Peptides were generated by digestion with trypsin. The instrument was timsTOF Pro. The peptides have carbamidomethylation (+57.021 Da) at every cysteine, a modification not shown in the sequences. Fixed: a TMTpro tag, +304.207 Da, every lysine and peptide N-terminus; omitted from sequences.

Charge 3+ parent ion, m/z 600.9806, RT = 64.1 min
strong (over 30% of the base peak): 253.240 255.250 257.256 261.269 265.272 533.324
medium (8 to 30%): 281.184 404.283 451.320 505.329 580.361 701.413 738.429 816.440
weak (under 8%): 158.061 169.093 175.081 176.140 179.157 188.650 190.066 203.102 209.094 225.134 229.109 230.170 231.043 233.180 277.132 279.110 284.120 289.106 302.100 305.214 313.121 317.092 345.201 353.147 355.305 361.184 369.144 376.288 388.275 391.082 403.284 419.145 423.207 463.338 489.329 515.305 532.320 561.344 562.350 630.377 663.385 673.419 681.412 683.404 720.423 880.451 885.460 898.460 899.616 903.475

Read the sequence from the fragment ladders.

For the precursor at m/z 600.9806 in charge state 3+, the neutral mass is 1799.920 Da.

With water plus a proton (19.018) as the starting point, the y ladder from the C-terminus reads:
y1 451.320: +432.302 = K(+304.21)
y2 580.361: +129.041 = E
y3 681.412: +101.051 = T
y4 738.429: +57.017 = G
y5 898.460: +160.031 = C(+57.02)
From the final y ion to the whole peptide (MH+): 902.47 = a gap, left open

From a start of one proton (1.007), the b ions read from the N-terminal end:
b1 404.283: +403.276 = V with the terminal +304.21
b2 533.324: +129.041 = E
b3 630.377: +97.053 = P
b4 701.413: +71.036 = A
b5 816.440: +115.027 = D
b6 903.475: +87.035 = S

Record: peptide VEPADSCGTEK, matched; mass 1799.922 Da, calculated.

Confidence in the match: near certain
Fragment matches: 305.214 is intact tag; 376.288 is a1; 404.283 is b1; 451.320 is y1; 505.329 is a2; 533.324 is b2; 562.350 is y2-H2O; 580.361 is y2; 630.377 is b3; 673.419 is a4; 681.412 is y3; 683.404 is b4-H2O; 701.413 is b4; 720.423 is y4-H2O; 738.429 is y4; 816.440 is b5; 880.451 is y5-H2O; 885.460 is b6-H2O; 898.460 is y5; 903.475 is b6